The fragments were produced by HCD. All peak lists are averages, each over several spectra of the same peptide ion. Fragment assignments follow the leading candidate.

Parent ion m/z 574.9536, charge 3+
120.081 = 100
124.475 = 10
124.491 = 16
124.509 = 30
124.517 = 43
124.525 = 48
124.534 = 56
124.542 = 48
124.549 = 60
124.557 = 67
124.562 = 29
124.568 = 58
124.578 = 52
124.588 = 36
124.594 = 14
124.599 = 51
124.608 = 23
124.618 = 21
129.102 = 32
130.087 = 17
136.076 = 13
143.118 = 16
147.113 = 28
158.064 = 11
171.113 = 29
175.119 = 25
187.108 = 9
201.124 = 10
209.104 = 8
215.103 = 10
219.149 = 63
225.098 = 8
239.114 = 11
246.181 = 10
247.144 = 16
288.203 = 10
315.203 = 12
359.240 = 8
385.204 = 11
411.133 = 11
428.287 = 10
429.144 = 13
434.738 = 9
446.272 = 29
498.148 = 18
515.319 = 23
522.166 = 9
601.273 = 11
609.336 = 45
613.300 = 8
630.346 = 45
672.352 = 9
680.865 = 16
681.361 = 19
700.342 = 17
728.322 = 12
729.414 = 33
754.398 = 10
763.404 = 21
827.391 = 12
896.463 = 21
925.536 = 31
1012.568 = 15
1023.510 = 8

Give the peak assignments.
147.11 = y1 +K, 246.18 = y2 +V, 728.32 = y6, 827.39 = y7 +V, 1023.51 = y9 +PV, 247.14 = b2 +VF, 700.34 = b6, 896.46 = b8 +PV, 129.10 = y1-H2O, 130.09 = y1-NH3, 315.20 = y3-H3PO4, 428.29 = y4-H3PO4, 515.32 = y5-H3PO4, 630.35 = y6-H3PO4, 729.41 = y7-H3PO4, 925.54 = y9-H3PO4, 1012.57 = y10-H3PO4, 763.40 = y14-H3PO4++, 219.15 = a2, 672.35 = a6, 120.08 = imm. F

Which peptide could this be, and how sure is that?
#1 VFQTHSPVVDSIS[+79.9663]VK | 95%
#2 VFQTHSPVVDS[+79.9663]ISVK | 5%
Too few site-determining ions to place the modification firmly.

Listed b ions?
b2, b6 and b8.

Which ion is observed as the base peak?
The ion observed at m/z 120.081 is imm. F. It represents the immonium ion of phenylalanine.

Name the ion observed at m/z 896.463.
m/z 896.463 is b8: the first 8 residues (VFQTHSPV), charge 1+.